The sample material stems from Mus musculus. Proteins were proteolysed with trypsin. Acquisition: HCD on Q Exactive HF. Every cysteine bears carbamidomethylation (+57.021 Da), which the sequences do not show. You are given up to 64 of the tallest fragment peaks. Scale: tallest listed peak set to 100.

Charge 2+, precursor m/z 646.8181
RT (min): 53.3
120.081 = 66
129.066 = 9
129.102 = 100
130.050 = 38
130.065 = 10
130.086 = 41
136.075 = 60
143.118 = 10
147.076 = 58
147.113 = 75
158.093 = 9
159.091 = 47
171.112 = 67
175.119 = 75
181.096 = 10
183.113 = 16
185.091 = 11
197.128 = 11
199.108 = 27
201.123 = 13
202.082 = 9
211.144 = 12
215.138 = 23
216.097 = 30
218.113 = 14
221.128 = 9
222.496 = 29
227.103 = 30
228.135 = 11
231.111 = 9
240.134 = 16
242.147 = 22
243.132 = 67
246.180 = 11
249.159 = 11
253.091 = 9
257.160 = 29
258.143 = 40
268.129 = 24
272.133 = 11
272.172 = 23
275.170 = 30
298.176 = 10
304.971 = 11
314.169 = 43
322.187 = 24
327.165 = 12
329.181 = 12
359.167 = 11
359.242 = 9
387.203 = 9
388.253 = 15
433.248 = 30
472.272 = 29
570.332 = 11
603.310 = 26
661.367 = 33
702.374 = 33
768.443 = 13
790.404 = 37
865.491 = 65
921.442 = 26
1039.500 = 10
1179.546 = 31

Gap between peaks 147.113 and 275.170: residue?
It works out to 128.057, which fits glutamine (Q) (residue mass 128.059).

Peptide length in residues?
It contains 11 residues.

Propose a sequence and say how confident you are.
IGSNMECLLQK (prob. 99%)

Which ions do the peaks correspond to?
129.102 is y1-H2O; 130.086 is y1-NH3; 143.118 is a2; 147.113 is y1; 171.112 is b2; 240.134 is b3-H2O; 257.160 is y2-H2O; 258.143 is b3; 275.170 is y2; 387.203 is internal CLL; 388.253 is y3; 661.367 is y5; 790.404 is y6; 921.442 is y7; 1179.546 is y10

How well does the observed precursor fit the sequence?
The theoretical m/z is 646.8205, which gives an error of -3.7 ppm.

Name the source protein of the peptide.
Protein TASOR (Tasor, Q69ZR9), residues 435 to 445.